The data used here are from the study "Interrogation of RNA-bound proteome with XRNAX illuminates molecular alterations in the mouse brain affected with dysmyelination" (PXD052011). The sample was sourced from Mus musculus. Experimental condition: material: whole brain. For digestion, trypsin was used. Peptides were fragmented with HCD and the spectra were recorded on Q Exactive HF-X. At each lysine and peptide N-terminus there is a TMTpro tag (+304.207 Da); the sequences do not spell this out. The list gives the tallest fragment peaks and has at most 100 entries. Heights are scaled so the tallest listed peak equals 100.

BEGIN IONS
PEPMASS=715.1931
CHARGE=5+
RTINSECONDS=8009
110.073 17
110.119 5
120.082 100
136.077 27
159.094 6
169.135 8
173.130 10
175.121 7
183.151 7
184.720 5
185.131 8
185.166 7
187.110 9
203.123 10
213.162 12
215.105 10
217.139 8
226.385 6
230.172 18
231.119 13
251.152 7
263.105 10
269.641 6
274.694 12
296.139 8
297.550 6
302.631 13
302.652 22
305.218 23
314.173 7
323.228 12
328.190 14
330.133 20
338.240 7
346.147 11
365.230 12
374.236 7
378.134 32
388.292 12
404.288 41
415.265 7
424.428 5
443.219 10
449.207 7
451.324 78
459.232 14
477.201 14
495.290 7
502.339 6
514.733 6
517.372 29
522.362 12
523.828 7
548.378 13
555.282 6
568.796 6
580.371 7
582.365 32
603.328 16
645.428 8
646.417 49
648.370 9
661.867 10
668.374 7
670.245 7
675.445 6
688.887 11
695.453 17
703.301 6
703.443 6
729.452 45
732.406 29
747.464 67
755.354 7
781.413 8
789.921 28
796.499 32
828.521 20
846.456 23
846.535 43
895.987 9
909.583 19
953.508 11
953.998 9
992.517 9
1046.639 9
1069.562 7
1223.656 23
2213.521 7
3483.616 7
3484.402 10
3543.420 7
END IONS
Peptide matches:
#1 VLETVFDDVIMVDVLDSGDSAHLTLMK at M+1	99%
Chemical formula: C146[13C]14H262N32[15N]4O50S2
Theoretical neutral mass: 3569.8858 Da
Intensity explained: 69%
Backbone bonds with an ion: 18 of 26
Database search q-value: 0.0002
Protein match: Glycogenin-1 (Gyg1, Q9R062)
Location: 50-76
Order not fixed by the main ion series: F6-D8, V9-V12, G18-A21
Interpreted peaks:
110.073: Imm-H
120.082: Imm-F
185.166: internal VI-28
187.110: internal DV-28
203.123: internal MV-28
213.162: internal VI
215.105: internal DV
231.119: internal MV
251.152: internal HL
263.105: internal FD
296.139: internal SAH
305.218: whole tag
314.173: internal VDV
328.190: internal DVI
330.133: internal DDV
346.147: internal MVD
378.134: internal FDD
404.288: b1
443.219: internal DDVI
451.324: y1
459.232: internal DVIM
477.201: internal VFDD
517.372: b2
523.828: y6(2+)
582.365: y2
646.417: b3
688.887: y10(2+)
695.453: y3
729.452: b4-18
732.406: y11(2+)
747.464: b4
781.413: y12-17(2+)
789.921: y12(2+)
796.499: y4
828.521: b5-18
846.456: y13(2+)
846.535: b5
895.987: y14(2+)
909.583: y5
953.508: y15(2+)
1046.639: y6
1223.656: b8